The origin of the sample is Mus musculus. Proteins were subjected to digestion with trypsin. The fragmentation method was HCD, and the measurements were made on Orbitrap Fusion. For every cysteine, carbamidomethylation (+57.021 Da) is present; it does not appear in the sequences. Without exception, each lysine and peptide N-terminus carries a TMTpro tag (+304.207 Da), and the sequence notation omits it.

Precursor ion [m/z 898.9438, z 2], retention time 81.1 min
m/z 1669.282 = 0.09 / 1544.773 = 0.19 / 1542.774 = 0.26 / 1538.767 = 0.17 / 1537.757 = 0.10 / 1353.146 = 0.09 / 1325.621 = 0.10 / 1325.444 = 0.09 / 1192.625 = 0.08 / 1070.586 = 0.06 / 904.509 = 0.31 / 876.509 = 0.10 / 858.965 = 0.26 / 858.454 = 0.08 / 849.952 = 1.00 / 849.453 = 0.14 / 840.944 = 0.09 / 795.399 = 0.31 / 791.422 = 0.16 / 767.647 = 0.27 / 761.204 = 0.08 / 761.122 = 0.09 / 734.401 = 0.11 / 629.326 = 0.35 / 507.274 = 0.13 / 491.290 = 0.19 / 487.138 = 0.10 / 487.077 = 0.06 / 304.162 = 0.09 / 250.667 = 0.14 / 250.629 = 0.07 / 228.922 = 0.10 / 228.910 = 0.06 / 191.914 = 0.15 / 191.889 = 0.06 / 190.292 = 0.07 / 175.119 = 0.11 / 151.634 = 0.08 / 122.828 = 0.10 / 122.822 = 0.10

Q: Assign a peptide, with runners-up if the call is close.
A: SDLNGLPS(+79.97)PVEER
Conf.: 99%
Other possibilities: none

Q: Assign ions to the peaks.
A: {"175.119": "y1", "304.162": "y2", "507.274": "b2", "629.326": "y5", "734.401": "b4", "791.422": "b5", "795.399": "y7-H3PO4", "849.952": "prec-H3PO4²⁺", "876.509": "a6", "904.509": "b6", "1070.586": "b8-H3PO4", "1192.625": "y11-H3PO4"}

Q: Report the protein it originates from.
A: Histone-lysine N-methyltransferase SETD5 (Setd5, Q5XJV7), residues 65 to 77.

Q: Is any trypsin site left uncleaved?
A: None present.

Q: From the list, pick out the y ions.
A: y1, y2 and y5.